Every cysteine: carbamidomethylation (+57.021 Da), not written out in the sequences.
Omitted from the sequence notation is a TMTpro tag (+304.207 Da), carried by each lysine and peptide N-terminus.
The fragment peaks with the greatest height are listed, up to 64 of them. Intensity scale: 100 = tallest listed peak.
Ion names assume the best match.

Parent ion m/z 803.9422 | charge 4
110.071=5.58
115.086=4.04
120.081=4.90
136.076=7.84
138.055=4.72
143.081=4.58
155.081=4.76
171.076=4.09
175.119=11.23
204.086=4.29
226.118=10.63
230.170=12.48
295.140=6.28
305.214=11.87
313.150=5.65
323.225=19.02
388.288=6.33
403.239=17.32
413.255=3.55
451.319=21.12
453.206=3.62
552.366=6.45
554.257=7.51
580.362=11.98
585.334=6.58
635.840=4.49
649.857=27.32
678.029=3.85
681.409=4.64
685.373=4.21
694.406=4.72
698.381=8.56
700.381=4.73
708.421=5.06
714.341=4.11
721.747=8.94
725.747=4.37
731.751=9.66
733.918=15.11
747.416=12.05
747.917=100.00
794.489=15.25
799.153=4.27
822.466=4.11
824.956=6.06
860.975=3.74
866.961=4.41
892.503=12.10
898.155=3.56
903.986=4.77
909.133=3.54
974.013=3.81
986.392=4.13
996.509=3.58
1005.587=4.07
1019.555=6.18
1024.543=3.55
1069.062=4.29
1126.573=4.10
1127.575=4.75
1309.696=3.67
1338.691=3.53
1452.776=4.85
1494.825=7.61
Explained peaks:
mz,ion
115.086,int. AA-CO
143.081,int. AA
155.081,int. PG
226.118,int. PQ
295.140,int. SPQ-H2O
305.214,cleaved tag
313.150,int. SPQ
403.239,y4++
451.319,y1
580.362,y2
585.334,b5++
649.857,b6++
698.381,b7++
708.421,y3
747.917,b8++
824.956,b10++
892.503,y5
898.155,y21+++
903.986,b12++
974.013,b14-H2O++
1005.587,y6
1024.543,b15-H2O++
1069.062,b16++
1494.825,b8
Best hit: TDKTDEPVPGASSATAALSPQEK [99%]
PTMs: only the fixed ones; Theoretical neutral mass: 3211.7394 Da; Matched intensity: 54%; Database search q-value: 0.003; From protein: Tensin-1 (TNS1, Q9HBL0); Residues: 540-562; Protein's organism: Homo sapiens; Neutral mass: 3211.740 Da; Residues whose order the peaks leave open: T1-D2, K3-D5, P9-G10, A11-S12, S13-A16

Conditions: The sample derives from Homo sapiens. Digested with trypsin. The measurements used Orbitrap Exploris 480 as the mass spectrometer and HCD for fragmentation.